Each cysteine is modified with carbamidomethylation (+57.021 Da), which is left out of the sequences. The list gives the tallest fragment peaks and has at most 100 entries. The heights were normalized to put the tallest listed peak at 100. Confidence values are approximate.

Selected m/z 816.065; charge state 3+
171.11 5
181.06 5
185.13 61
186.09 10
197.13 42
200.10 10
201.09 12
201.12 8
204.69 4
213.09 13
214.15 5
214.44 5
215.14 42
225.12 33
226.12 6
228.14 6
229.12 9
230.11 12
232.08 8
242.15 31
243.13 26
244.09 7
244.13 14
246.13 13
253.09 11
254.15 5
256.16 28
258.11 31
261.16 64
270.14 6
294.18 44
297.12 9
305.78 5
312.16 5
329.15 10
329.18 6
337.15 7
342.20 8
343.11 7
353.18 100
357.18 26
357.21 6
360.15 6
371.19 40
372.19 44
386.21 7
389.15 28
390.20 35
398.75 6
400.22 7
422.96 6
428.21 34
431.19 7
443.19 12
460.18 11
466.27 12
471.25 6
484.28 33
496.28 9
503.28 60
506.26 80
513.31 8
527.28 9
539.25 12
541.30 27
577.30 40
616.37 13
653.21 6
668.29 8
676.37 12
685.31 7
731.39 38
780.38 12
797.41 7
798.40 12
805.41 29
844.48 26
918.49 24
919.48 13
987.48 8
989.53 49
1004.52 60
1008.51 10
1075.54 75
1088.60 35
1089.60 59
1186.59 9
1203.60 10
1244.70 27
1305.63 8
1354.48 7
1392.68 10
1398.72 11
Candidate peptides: {"ELQIENAQESTQACLDILENK": "99%"}
Modifications: only the fixed ones
Elemental formula: C101H168N28O40S
Explained intensity: 55%
Bonds covered: 13 of 20
Protein: Anthranilate phosphoribosyltransferase (trpD, P56737)
Location: 260-280
Order taken from the database: E1-L2, E5-A7, Q8-T11, N20-K21
Fragment assignments:
ion	m/z
int(NA)	186.09
int(AQ)	200.10
int(LD-CO)	201.12
int(LQ-CO)	214.15
a2	215.14
b2-H2O	225.12
int(LD)	229.12
int(TQ)	230.11
int(AC)	232.08
int(LQ)	242.15
b2	243.13
int(EN)	244.09
y2-NH3	244.13
int(QE)	258.11
y2	261.16
int(AQE)	329.15
int(LDI)	342.20
b3-H2O	353.18
int(IEN)	357.18
b3	371.19
y3-H2O	372.19
int(CLD)	389.15
y3	390.20
int(IENA)	428.21
int(ENAQ)	443.19
int(ACLD)	460.18
b4-H2O	466.27
int(DILE)	471.25
b4	484.28
y4	503.28
y5	616.37
y6	731.39
b7-H2O	780.38
b7	798.40
y7	844.48
y8-NH3	987.48
y8	1004.52
y9	1075.54
y10-NH3	1186.59
y10	1203.60

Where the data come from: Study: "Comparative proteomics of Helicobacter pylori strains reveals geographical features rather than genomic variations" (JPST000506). Sample details: organism: Helicobacter pylori. Digestion: trypsin.